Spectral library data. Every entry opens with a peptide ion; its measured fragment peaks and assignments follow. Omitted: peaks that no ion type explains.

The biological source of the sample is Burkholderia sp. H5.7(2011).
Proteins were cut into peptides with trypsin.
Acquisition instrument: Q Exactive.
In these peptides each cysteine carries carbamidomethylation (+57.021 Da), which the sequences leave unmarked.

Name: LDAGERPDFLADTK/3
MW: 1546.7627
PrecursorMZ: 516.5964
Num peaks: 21
120.081 263 immonium F
129.102 999 y1-H2O
130.086 335 y1-NH3
147.113 622 y1
157.134 220 internal-LA-CO
185.129 123 internal-LA
201.123 763 a2
229.119 532 b2
230.151 145 y2-H2O
248.160 992 y2
363.188 173 y3
414.208 60 internal-AGER
434.226 157 y4
624.814 284 y11^2+
651.329 130 y12-H2O^2+
660.335 996 y12^2+
694.376 65 y6
708.845 167 y13-H2O^2+
717.845 841 y13^2+
906.464 62 y8
1001.474 297 b9
Conf.: 99%